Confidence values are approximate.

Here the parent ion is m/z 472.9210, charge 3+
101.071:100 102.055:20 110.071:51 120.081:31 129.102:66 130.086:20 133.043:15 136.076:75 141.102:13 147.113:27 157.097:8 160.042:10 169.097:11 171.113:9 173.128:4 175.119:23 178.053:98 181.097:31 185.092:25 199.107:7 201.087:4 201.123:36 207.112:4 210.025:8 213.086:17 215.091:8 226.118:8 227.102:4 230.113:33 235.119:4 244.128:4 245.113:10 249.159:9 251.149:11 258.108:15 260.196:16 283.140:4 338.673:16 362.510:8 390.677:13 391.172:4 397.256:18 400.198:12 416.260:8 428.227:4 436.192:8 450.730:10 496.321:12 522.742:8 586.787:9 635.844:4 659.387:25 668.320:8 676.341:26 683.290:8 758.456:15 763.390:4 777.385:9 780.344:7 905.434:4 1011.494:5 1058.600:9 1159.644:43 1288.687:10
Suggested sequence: (cam)-AETGDKVYVHLK
P(correct): 60%
Other candidates: AE(cam)TGDKVYVHLK, probability 25%; anything else, probability 15%
Marked peaks (first sequence): 101.071 [a1], 102.055 [immonium E], 110.071 [immonium H], 129.102 [y1-H2O], 130.086 [y1-NH3], 136.076 [immonium Y], 147.113 [y1], 230.113 [a2], 244.128 [internal DK], 251.149 [internal HL], 258.108 [b2], 260.196 [y2], 397.256 [y3], 400.198 [internal YVH], 496.321 [y4], 635.844 [y11-H2O²⁺], 659.387 [y5], 758.456 [y6], 1058.600 [y9], 1159.644 [y10], 1288.687 [y11]

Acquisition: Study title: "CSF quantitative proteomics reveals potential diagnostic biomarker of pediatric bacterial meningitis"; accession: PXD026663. The analysed material came from Homo sapiens. Recorded for this sample: material: cerebrospinal fluid. Digestion was done with trypsin. Spectrometer: Q Exactive. Charge deconvolution was applied to those fragments whose charge was readable.